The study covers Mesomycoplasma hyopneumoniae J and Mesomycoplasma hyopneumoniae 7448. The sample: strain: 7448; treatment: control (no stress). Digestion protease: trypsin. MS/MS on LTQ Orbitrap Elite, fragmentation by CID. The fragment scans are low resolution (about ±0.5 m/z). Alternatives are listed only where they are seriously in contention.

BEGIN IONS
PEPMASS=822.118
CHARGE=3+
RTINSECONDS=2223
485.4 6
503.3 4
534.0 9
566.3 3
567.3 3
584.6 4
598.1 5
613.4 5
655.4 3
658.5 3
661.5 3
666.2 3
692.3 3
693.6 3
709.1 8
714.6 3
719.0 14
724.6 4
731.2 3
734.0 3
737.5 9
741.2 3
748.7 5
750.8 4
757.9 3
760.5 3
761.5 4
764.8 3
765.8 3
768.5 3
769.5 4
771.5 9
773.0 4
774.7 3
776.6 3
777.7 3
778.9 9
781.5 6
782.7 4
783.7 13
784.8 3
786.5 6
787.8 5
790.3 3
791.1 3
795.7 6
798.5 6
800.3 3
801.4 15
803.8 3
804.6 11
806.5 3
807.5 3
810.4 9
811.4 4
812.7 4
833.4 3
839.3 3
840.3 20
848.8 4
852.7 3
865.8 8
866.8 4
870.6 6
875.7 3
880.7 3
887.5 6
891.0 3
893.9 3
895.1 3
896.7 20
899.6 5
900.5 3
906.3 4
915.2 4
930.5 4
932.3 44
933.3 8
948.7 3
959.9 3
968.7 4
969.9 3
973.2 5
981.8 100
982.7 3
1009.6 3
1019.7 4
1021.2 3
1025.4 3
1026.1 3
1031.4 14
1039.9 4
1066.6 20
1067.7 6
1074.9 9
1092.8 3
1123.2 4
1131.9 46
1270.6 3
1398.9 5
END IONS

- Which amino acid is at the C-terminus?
  K (lysine).

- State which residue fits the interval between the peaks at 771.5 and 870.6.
  Measured gap 99.1 versus residue mass 99.1: a match to valine (V).

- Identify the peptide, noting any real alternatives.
  TTNSVVAIIENQKPVVLENPNGK 0.99

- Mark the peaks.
  503.3 is b5; 534.0 is y10^2; 719.0 is y13^2; 771.5 is y7; 783.7 is y14^2; 786.5 is b8; 840.3 is y15^2; 870.6 is y8; 896.7 is y16^2; 899.6 is b9; 900.5 is b9 M+1; 932.3 is y17^2; 981.8 is y18^2; 1031.4 is y19^2; 1066.6 is y10; 1067.7 is y10 M+1; 1074.9 is y20^2; 1131.9 is y21^2; 1270.6 is b12; 1398.9 is b13

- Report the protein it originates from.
  Chaperone protein DnaK (dnaK, Q4AAR4, Mesomycoplasma hyopneumoniae), residues 13 to 35.

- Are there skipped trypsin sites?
  Zero missed sites.

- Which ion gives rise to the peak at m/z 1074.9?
  The ion y20^2 gives the peak at m/z 1074.9; it corresponds to the last 20 residues (SVVAIIENQKPVVLENPNGK), charge 2+.

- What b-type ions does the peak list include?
  b5, b8, b9, b12 and b13.